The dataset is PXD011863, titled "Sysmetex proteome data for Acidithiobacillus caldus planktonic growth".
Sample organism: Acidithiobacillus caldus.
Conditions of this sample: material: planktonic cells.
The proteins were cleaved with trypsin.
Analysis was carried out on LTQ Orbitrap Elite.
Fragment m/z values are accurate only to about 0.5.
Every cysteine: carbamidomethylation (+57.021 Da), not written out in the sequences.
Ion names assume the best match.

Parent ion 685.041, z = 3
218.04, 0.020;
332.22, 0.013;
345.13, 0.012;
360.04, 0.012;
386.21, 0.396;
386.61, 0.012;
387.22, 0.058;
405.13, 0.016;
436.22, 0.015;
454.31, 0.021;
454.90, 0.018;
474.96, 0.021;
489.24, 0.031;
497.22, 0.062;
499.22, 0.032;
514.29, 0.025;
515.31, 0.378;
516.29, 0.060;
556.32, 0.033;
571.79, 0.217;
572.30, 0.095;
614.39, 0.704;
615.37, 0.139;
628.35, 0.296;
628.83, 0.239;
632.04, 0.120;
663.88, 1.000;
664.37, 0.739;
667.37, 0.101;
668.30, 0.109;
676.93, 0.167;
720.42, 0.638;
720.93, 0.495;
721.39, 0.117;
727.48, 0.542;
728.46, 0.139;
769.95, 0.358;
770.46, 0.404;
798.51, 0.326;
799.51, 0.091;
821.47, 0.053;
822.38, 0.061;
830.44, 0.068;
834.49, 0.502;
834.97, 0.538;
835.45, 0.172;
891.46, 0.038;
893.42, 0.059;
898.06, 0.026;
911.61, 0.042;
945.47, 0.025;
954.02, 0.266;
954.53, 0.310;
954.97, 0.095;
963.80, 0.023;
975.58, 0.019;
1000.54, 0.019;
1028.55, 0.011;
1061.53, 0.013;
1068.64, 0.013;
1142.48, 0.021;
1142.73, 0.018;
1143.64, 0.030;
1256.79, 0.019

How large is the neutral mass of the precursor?
It is 2052.101 Da, since (m/z − 1.00728) × 3 gives that value.

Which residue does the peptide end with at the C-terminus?
Residue: lysine (K).

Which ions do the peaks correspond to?
386.21 y4, 515.31 y5, 614.39 y6, 727.48 y7, 798.51 y8, 911.61 y9, 556.32 b4, 1000.54 b8, 1142.48 b10, 571.79 b10(2+), 628.35 b11(2+), 663.88 b12(2+), 720.42 b13(2+), 769.95 b14(2+), 834.49 b15(2+), 954.02 b18(2+), 497.22 y5-H2O, 516.29 y5 13C, 615.37 y6 13C, 728.46 y7 13C, 799.51 y8 13C

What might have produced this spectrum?
1. NVWRTDLDAALALVEPAAK | high, 99%

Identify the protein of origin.
5-methyltetrahydropteroyltriglutamate--homocysteine methyltransferase (metE, A0A1E7YXM6), residues 319 to 337.

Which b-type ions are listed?
b4, b8, b10, b11, b12, b13, b14, b15 and b18.

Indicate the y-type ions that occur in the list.
y4, y5, y6, y7, y8 and y9.

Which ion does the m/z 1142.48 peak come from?
m/z 1142.48: b10, the first 10 residues (NVWRTDLDAA), charge 1+.